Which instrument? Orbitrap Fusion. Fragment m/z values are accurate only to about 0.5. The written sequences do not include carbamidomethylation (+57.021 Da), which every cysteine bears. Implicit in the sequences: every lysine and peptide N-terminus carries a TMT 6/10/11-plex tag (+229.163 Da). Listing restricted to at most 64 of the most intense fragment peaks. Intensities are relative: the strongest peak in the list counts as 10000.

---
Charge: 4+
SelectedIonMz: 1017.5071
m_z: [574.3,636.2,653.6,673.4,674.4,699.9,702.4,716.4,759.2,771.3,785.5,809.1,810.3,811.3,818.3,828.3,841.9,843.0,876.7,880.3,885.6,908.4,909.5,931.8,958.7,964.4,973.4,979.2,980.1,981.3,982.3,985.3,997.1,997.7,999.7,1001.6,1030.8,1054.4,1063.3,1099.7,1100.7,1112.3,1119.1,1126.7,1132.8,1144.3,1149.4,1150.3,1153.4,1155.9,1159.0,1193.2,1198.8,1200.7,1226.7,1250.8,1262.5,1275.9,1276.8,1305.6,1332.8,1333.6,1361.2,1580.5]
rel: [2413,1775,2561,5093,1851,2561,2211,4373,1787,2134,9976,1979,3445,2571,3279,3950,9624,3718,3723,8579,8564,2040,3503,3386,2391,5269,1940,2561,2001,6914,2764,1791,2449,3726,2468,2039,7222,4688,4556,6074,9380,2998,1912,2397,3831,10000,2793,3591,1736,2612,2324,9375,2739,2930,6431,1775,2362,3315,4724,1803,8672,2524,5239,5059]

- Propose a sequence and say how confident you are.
  - YQDEDTPPQEHISPQITNEVIGPELVHVS[+79.9663]EK | secure

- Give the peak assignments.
  771.3 (y4+), 908.4 (y5+), 702.4 (y10++), 1193.2 (y19++), 1063.3 (y26+++), 636.2 (b3+), 880.3 (b5+), 981.3 (b6+), 785.5 (b11++), 841.9 (b12++), 885.6 (b13++), 1054.4 (b16++), 1226.7 (b19++), 1275.9 (b20++), 1332.8 (b21++), 1361.2 (b22++), 1580.5 (b26++), 1099.7 (b27+++), 1132.8 (b28+++), 574.3 (y3-H3PO4+), 673.4 (y4-H3PO4+), 909.5 (y6-H3PO4+), 1305.6 (y10-H3PO4+), 653.6 (y10-H3PO4++), 1200.7 (y20-H3PO4++), 674.4 (y4-H3PO4+ isotope), 982.3 (b6+ isotope)

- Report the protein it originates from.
  Disks large homolog 1 (DLG1, Q12959), residues 110 to 140.

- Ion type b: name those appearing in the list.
  b3, b5, b6, b11, b12, b13, b16, b19, b20, b21, b22, b26, b27 and b28.

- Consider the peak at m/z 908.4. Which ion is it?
  m/z 908.4 is due to y5+, that is, the last 5 residues (HVSEK), charge 1+.